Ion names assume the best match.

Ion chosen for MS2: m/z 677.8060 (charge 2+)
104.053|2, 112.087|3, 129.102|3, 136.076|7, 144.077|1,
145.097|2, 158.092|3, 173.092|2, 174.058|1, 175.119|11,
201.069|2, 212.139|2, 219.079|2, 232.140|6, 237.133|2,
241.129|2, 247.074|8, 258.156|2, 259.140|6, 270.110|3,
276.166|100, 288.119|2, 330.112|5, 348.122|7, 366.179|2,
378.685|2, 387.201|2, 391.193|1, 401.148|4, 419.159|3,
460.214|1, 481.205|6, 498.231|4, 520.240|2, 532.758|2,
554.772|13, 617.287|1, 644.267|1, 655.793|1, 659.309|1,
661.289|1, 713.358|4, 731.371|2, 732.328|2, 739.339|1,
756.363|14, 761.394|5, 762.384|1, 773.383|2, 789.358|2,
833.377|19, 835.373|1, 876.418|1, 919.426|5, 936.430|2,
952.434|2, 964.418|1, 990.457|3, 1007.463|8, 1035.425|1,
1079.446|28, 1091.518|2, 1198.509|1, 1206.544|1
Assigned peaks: 175.119 y1, 276.166 y2, 391.193 y3, 520.240 y4, 773.383 y6, 387.201 y6++, 554.772 y9++, 247.074 b2, 348.122 b3, 419.159 b4, 835.373 b7, 964.418 b8, 1079.446 b9, 158.092 y1-NH3, 258.156 y2-H2O, 259.140 y2-NH3, 659.309 y5-NH3, 756.363 y6-NH3, 378.685 y6-NH3++, 919.426 y7-NH3, 460.214 y7-NH3++, 990.457 y8-NH3, 1091.518 y9-NH3, 1206.544 y10-NH3, 330.112 b3-H2O, 401.148 b4-H2O, 219.079 a2, 145.097 int TA-CO, 173.092 int TA, 270.110 int DTA-H2O, 288.119 int DTA, 498.231 int PRED, 104.053 immonium M, 112.087 immonium R-NH3, 136.076 immonium Y
Peptide: MDTAYPREDTR (99%)
Mods: none
Elemental formula: C55H87N17O21S
Calculated monoisotopic mass: 1353.5983 Da
Intensity explained: 75%
Measured neutral mass: 1353.597 Da

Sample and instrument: The sample: run type: standard. Fragmented by HCD. Origin: chemical peptide synthesis.